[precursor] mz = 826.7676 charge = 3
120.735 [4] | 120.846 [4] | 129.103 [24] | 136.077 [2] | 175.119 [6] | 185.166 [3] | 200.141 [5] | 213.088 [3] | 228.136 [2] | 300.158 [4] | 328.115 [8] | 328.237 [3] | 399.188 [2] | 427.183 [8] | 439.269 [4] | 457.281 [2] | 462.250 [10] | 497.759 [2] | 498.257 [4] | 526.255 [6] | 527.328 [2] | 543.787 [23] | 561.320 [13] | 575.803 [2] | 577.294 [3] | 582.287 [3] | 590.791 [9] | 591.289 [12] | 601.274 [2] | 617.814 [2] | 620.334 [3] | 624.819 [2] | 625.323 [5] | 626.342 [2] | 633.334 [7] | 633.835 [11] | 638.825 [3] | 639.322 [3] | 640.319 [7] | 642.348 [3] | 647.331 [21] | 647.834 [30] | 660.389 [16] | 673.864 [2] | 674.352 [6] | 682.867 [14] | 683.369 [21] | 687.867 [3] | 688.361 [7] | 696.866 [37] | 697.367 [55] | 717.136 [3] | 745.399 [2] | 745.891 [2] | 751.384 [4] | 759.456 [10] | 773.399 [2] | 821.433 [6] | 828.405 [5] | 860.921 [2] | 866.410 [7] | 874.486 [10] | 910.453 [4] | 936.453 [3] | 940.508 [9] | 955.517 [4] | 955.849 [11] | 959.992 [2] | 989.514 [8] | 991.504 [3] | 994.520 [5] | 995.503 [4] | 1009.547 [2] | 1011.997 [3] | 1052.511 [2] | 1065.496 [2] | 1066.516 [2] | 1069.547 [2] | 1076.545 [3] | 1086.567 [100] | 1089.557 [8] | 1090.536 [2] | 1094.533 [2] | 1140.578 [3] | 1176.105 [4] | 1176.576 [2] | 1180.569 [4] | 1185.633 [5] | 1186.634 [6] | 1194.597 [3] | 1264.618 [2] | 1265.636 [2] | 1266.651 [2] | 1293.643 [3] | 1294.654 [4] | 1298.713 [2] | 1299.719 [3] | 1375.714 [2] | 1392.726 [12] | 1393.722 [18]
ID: KAKEYMDKGELVPDDVVVGMVR [secure]
Calculated mass: 2477.2658 Da
Precursor mass error: +6.1 ppm
Intensity explained: 68%
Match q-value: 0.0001
Observed mass: 2477.281 Da
Stretches of unproven order: K1-A2, G9-E10, G19-V21
Explained peaks: 175.119 is y1 +R, 462.250 is y4 +GMV, 561.320 is y5 +V, 660.389 is y6 +V, 759.456 is y7 +V, 874.486 is y8 +D, 989.514 is y9 +D, 1086.567 is y10 +P, 543.787 is y10²⁺, 1185.633 is y11 +V, 1298.713 is y12 +L, 200.141 is b2 +KA, 328.237 is b3 +K, 457.281 is b4 +E, 620.334 is b5 +Y, 751.384 is b6 +M, 866.410 is b7 +D, 994.520 is b8 +K, 497.759 is b8²⁺, 1180.569 is b10 +GE, 590.791 is b10²⁺, 1293.643 is b11 +L, 647.331 is b11²⁺, 1392.726 is b12 +V, 696.866 is b12²⁺, 745.399 is b13²⁺ +P, 1069.547 is y10-NH3, 439.269 is b4-H2O, 638.825 is b11-NH3²⁺, 1375.714 is b12-NH3, 687.867 is b12-H2O²⁺, 688.361 is b12-NH3²⁺, 1094.533 is b20-NH3²⁺, 213.088 is internal PD, 300.158 is internal GEL, 328.115 is internal PDD, 427.183 is internal VPDD, 526.255 is internal PDDVV, 625.323 is internal PDDVVV, 136.077 is immonium Y, 591.289 is b10²⁺ iso1, 639.322 is b11-NH3²⁺ iso1, 647.834 is b11²⁺ iso1, 697.367 is b12²⁺ iso1, 1186.634 is y11 iso1, 1294.654 is b11 iso1, 1393.722 is b12 iso1

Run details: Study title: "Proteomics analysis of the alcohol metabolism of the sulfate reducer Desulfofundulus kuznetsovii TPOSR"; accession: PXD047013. Organism: Desulfofundulus sp. TPOSR. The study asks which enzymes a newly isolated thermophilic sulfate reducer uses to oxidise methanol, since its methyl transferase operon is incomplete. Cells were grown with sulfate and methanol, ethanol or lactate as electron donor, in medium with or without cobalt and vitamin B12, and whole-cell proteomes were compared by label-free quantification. Experimental condition: strain: TPOSR (DSM 110707); genome: GCF_011393055.1; material: cells; treatment: lactate (20 mM) as electron donor; time: mid-exponential phase. enzyme=trypsin. Spectra were acquired by HCD fragmentation; the instrument was Orbitrap Exploris 480.